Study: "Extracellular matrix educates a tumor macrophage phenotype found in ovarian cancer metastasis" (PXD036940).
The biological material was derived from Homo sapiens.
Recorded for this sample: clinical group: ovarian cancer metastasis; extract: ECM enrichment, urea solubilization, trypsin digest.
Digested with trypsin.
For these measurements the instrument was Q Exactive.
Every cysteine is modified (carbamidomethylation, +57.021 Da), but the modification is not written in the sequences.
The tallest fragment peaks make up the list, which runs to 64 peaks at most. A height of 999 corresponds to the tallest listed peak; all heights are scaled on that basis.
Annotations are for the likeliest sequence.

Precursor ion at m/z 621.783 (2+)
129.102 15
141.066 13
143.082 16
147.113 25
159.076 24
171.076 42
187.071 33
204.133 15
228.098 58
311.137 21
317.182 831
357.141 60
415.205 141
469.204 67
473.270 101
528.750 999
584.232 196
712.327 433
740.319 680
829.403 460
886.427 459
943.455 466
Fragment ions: 147.113 is y1 +K | 204.133 is y2 +G | 317.182 is y3 +P[Oxidation] | 473.270 is y5 +GV | 829.403 is y9 | 415.205 is y9^2 | 886.427 is y10 +G | 943.455 is y11 +G | 528.750 is y12^2 +P[Oxidation] | 187.071 is b2 +GE | 357.141 is b4 +P[Oxidation]G | 584.232 is b7 +GP[Oxidation]G | 129.102 is y1-18 | 159.076 is a2 | 143.082 is internal P[Oxidation]G-28 | 171.076 is internal P[Oxidation]G | 228.098 is internal P[Oxidation]GG | 469.204 is internal P[Oxidation]GGP[Oxidation]GA
Best match: GEP[Oxidation]GGP[Oxidation]GADGVP[Oxidation]GK [fair, 75%]
Precursor neutral mass: 1241.551 Da